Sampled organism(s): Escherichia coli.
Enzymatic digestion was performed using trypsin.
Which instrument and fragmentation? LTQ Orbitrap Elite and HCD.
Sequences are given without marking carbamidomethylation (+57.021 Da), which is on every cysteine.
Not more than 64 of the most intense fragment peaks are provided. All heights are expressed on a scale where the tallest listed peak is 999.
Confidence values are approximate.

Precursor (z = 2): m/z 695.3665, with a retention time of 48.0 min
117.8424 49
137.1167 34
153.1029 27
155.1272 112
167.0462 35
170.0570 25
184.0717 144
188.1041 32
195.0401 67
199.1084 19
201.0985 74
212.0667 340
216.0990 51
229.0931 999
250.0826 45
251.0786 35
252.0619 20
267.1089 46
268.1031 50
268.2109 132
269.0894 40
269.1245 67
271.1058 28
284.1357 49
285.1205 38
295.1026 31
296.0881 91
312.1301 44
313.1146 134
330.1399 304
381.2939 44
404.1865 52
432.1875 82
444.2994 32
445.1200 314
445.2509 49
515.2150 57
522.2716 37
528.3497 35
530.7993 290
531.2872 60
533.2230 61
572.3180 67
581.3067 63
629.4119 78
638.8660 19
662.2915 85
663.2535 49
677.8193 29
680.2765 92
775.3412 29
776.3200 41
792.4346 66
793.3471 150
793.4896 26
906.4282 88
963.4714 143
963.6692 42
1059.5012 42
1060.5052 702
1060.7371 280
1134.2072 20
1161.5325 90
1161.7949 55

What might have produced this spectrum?
NNTPGNYTFILK[Label:13C(6)15N(2)]
Probability: 99%

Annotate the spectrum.
m/z 155.1272: y1 +K[Label:13C(6)15N(2)]
m/z 268.2109: y2 +L
m/z 381.2939: y3 +I
m/z 629.4119: y5 +TF
m/z 530.7993: y9^2
m/z 229.0931: b2 +NN
m/z 330.1399: b3 +T
m/z 137.1167: y1-18
m/z 445.2509: y7-17^2
m/z 572.3180: y10-18^2
m/z 212.0667: b2-17
m/z 312.1301: b3-18
m/z 313.1146: b3-17
m/z 201.0985: a2
m/z 188.1041: NT-28 internal
m/z 199.1084: TP internal
m/z 216.0990: NT internal
m/z 269.1245: PGN internal
m/z 432.1875: PGNY internal

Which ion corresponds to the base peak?
m/z 229.0931, ion b2, the first 2 residues (NN), charge 1+.